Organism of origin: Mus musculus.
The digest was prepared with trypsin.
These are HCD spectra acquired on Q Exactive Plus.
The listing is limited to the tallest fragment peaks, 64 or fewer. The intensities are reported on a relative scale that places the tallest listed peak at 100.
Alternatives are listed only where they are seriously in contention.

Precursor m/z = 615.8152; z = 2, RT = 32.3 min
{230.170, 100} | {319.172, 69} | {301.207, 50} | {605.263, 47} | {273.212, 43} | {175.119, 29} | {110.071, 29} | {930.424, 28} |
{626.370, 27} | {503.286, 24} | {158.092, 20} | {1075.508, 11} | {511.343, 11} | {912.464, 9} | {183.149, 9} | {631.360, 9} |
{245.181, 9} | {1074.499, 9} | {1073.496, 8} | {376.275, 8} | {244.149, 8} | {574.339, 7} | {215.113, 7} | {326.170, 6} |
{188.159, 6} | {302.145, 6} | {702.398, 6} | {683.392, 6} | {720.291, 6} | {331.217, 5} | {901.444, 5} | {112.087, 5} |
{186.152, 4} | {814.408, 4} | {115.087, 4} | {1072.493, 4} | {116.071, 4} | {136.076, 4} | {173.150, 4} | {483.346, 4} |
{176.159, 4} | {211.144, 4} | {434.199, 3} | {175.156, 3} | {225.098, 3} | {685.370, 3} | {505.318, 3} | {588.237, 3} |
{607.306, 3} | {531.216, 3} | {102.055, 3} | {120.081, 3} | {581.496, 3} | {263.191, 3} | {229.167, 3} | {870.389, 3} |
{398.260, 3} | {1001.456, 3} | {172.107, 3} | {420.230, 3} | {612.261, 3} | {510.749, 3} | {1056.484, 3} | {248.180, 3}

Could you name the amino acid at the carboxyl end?
R, arginine.

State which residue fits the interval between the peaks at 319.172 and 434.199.
The peaks are 115.027 apart, matching aspartate (D) with residue mass 115.027.

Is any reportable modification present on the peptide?
Yes. Mods: a TMT 6/10/11-plex tag on the N-terminus.

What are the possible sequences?
- (tmt)-APLDGNDSGR 0.99

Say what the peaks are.
ion	m/z
y(1)	175.119
y(3)	319.172
y(4)	434.199
y(6)	605.263
y(7)	720.291
y(9)	930.424
b(1)	301.207
b(2)	398.260
b(3)	511.343
b(4)	626.370
b(5)	683.392
b(7)	912.464
y(1)-NH3	158.092
y(2)-NH3	215.113
y(3)-NH3	302.145
y(5)-NH3	531.216
y(6)-NH3	588.237
a(1)	273.212
a(3)	483.346
precursor-NH3^2	607.306
internal-PL-CO	183.149
internal-PL	211.144
internal-PLD	326.170
internal-PLDGND	612.261
Imm-R-NH3	112.087
whole tag	230.170

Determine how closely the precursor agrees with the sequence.
Against the calculated m/z of 615.8174, the error is -3.6 ppm.

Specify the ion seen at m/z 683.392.
m/z 683.392 represents b(5), namely the first 5 residues (APLDG), charge 1+.